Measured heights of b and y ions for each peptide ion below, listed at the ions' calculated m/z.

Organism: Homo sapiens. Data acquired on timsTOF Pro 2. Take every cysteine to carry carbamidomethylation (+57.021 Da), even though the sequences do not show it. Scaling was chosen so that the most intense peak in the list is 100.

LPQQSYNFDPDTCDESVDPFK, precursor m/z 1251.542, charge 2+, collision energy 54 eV
1. (391.234, 56%) [y3]
2. (506.261, 84%) [y4]
3. (605.329, 50%) [y5]
4. (717.357, 51%) [b6]
5. (821.404, 40%) [y7]
6. (831.400, 56%) [b7]
7. (978.468, 100%) [b8]
8. (1093.495, 56%) [b9]
9. (1409.589, 48%) [y12]

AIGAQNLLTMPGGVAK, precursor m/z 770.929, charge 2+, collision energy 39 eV
1. (242.150, 50%) [b3]
2. (431.261, 73%) [y5]
3. (441.246, 82%) [b5]
4. (528.314, 84%) [y6]
5. (555.289, 100%) [b6]
6. (659.354, 40%) [y7]
7. (668.373, 97%) [b7]
8. (760.402, 64%) [y8]
9. (873.486, 43%) [y9]
10. (882.504, 21%) [b9]
11. (986.570, 19%) [y10]
12. (1100.613, 62%) [y11]
13. (1167.619, 31%) [b12]
14. (1228.672, 29%) [y12]
15. (1356.730, 33%) [y14]

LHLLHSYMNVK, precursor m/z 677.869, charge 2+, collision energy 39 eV
1. (360.224, 100%) [y3]
2. (654.328, 60%) [y5]
3. (701.409, 52%) [b6]
4. (741.360, 33%) [y6]
5. (878.419, 32%) [y7]
6. (991.503, 33%) [y8]
7. (995.513, 71%) [b8]
8. (1109.556, 36%) [b9]

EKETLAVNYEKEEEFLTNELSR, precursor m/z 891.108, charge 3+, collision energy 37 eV
1. (375.235, 64%) [y3]
2. (387.187, 60%) [b3]
3. (488.235, 38%) [b4]
4. (504.278, 59%) [y4]
5. (601.319, 34%) [b5]
6. (618.321, 29%) [y5]
7. (717.859, 41%) [b12++]
8. (719.368, 45%) [y6]
9. (747.875, 78%) [y12++]
10. (782.380, 30%) [b13++]
11. (812.397, 20%) [y13++]
12. (832.452, 45%) [y7]
13. (846.902, 50%) [b14++]
14. (885.468, 19%) [b8]
15. (950.950, 32%) [y15++]
16. (976.978, 45%) [b16++]
17. (979.521, 38%) [y8]
18. (1000.484, 42%) [y16++]
19. (1027.502, 43%) [b17++]
20. (1036.003, 63%) [y17++]
21. (1092.545, 32%) [y18++]
22. (1108.563, 21%) [y9]
23. (1143.068, 100%) [y19++]
24. (1149.045, 44%) [b19++]
25. (1177.573, 36%) [b10]
26. (1207.590, 62%) [y20++]
27. (1237.606, 23%) [y10]
28. (1249.103, 27%) [b21++]
29. (1494.743, 35%) [y12]

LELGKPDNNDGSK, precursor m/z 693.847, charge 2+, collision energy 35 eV
1. (356.218, 93%) [b3]
2. (413.239, 61%) [b4]
3. (520.236, 67%) [y5]
4. (541.334, 61%) [b5]
5. (634.279, 59%) [y6]
6. (846.359, 100%) [y8]
7. (974.454, 62%) [y9]
8. (1031.475, 46%) [y10]
9. (1144.559, 53%) [y11]

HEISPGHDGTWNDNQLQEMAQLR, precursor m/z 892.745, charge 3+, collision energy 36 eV
1. (267.109, 47%) [b2]
2. (437.196, 85%) [b8++]
3. (467.225, 64%) [b4]
4. (487.299, 48%) [y4]
5. (609.270, 100%) [b11++]
6. (618.339, 36%) [y5]
7. (621.299, 36%) [b6]
8. (666.292, 75%) [b12++]
9. (723.805, 65%) [b13++]
10. (747.382, 81%) [y6]
11. (844.856, 75%) [b15++]
12. (873.385, 85%) [b8]
13. (875.440, 13%) [y7]
14. (901.398, 75%) [b16++]
15. (965.427, 44%) [b17++]
16. (988.524, 59%) [y8]
17. (1028.469, 39%) [y17++]
18. (1031.454, 37%) [b10]
19. (1105.506, 68%) [y19++]
20. (1149.022, 53%) [y20++]
21. (1205.564, 50%) [y21++]
22. (1270.085, 56%) [y22++]
23. (1446.603, 50%) [b13]

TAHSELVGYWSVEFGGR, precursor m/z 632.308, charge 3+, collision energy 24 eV
1. (332.674, 59%) [y6++]
2. (376.190, 70%) [y7++]
3. (436.230, 51%) [y4]
4. (469.230, 39%) [y8++]
5. (479.735, 31%) [b9++]
6. (526.226, 3%) [b5]
7. (565.273, 100%) [y5]
8. (572.775, 40%) [b10++]
9. (616.291, 38%) [b11++]
10. (628.807, 40%) [y11++]
11. (639.310, 14%) [b6]
12. (664.341, 42%) [y6]
13. (730.346, 32%) [b13++]
14. (738.378, 33%) [b7]
15. (749.870, 41%) [y13++]
16. (751.373, 81%) [y7]
17. (793.386, 37%) [y14++]
18. (795.400, 35%) [b8]
19. (803.880, 36%) [b14++]
20. (937.453, 21%) [y8]
21. (958.463, 54%) [b9]
22. (1144.542, 23%) [b10]
23. (1231.574, 18%) [b11]
24. (1330.643, 29%) [b12]

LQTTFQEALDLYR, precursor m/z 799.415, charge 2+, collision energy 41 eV
1. (242.150, 52%) [b2]
2. (451.266, 100%) [y3]
3. (566.293, 35%) [y4]
4. (679.377, 31%) [y5]
5. (750.414, 73%) [y6]
6. (848.415, 28%) [b7]
7. (879.457, 72%) [y7]
8. (1007.516, 35%) [y8]
9. (1154.584, 27%) [y9]
10. (1255.632, 51%) [y10]
11. (1356.679, 17%) [y11]